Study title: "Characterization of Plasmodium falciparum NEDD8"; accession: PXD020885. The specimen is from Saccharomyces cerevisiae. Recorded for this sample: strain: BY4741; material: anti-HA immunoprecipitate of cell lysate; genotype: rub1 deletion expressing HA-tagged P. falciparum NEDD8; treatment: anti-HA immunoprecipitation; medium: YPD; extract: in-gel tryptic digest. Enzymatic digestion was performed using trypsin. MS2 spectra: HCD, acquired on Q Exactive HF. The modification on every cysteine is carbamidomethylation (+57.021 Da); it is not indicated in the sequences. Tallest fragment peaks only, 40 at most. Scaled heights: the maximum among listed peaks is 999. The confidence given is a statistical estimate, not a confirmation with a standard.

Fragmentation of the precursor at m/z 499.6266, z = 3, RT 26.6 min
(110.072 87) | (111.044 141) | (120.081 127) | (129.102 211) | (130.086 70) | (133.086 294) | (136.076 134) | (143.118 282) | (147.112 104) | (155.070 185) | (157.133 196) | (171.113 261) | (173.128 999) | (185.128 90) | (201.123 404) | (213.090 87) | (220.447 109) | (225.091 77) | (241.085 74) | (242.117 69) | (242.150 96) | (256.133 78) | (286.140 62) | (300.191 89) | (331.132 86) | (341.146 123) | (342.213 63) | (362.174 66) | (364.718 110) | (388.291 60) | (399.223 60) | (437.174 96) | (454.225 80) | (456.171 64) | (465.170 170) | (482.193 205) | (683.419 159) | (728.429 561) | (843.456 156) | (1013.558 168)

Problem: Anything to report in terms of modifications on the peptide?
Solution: None.

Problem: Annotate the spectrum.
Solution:
147.112 → y1
388.291 → y3
728.429 → y6
364.718 → y6^2+
843.456 → y7
1013.558 → y9
201.123 → b2
300.191 → b3
129.102 → y1-18
130.086 → y1-17
173.128 → a2
143.118 → VA-28 internal
157.133 → AL-28 internal
171.113 → VA internal
185.128 → AL internal
242.150 → ALG internal
286.140 → GID internal
341.146 → DPQ internal
399.223 → LGID internal
454.225 → IDPQ internal
456.171 → DPQD internal

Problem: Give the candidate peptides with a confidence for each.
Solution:
1. SLVALGIDPQDLKK, firm

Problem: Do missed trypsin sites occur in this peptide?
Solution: 1; cleavage was missed after K13.